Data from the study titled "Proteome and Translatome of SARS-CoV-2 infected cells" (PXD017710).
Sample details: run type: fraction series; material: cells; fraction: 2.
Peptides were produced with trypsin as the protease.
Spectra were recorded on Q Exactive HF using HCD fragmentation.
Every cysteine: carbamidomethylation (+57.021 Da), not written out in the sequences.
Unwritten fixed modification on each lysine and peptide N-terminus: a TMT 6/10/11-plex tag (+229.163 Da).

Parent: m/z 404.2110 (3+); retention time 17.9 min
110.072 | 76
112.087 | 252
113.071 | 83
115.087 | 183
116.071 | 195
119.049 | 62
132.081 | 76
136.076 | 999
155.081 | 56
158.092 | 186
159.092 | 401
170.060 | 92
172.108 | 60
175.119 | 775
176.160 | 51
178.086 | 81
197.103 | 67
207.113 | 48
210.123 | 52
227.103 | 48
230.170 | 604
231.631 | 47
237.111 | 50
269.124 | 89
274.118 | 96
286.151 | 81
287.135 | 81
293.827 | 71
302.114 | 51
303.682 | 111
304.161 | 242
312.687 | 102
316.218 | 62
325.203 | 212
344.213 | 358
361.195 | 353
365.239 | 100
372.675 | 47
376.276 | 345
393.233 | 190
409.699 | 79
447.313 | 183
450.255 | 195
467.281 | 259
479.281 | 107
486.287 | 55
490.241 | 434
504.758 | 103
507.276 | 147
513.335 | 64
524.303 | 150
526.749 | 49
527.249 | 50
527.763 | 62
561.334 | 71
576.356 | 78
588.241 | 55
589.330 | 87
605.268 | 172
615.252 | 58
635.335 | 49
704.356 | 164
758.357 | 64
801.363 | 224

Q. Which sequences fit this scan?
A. YGRDWER
Confidence in the match: 99%
Lower-ranked matches: nothing close

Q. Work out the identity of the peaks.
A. y1 (175.12), y2 (304.16), y3 (490.24), y4 (605.27), y6++ (409.70), b1 (393.23), b2 (450.26), b3++ (303.68), b4++ (361.20), y1-NH3 (158.09), y2-H2O (286.15), y2-NH3 (287.14), y3-NH3++ (237.11), y4-NH3 (588.24), y5-NH3++ (372.68), y6-NH3 (801.36), b3-NH3 (589.33), b4-NH3 (704.36), a1 (365.24), int. DW-CO (274.12), int. DW (302.11), Imm-R-NH3 (112.09), Imm-Y (136.08), Imm-W (159.09), tag ion (230.17)